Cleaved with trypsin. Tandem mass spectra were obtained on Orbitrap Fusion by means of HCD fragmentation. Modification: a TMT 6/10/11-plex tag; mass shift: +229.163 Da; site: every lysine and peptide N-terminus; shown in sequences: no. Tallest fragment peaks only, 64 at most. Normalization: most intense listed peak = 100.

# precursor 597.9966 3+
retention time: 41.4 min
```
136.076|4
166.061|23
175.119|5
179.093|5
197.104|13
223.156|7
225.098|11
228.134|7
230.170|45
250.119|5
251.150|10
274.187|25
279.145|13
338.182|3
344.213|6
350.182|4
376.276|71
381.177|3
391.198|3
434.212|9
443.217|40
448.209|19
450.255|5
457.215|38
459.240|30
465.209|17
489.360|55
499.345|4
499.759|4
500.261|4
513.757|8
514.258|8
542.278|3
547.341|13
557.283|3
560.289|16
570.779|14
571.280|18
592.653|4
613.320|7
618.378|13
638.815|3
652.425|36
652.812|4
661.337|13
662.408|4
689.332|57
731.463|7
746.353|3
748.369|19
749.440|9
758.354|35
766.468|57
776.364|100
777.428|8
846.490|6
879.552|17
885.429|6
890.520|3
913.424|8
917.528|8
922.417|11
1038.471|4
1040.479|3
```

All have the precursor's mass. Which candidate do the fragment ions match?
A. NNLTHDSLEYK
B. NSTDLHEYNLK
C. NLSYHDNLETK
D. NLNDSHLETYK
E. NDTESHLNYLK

It's E: NDTESHLNYLK.

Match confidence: fairly high, 90%
Labelled peaks: 136.076 = immonium Y; 197.104 = SH-CO internal; 223.156 = HL-CO internal; 225.098 = SH internal; 228.134 = LN internal; 230.170 = whole tag; 251.150 = HL internal; 338.182 = SHL internal; 344.213 = b1+; 376.276 = y1+; 391.198 = LNY internal; 448.209 = b6-H2O++; 457.215 = b6++; 459.240 = b2+; 489.360 = y2+; 513.757 = b7++; 514.258 = b7++ 13C; 542.278 = b3-H2O+; 560.289 = b3+; 570.779 = b8++; 571.280 = b8++ 13C; 652.425 = y3+; 661.337 = a4+; 689.332 = b4+; 748.369 = a5+; 749.440 = y4-NH3+; 758.354 = b5-H2O+; 766.468 = y4+; 776.364 = b5+; 879.552 = y5+; 885.429 = a6+; 913.424 = b6+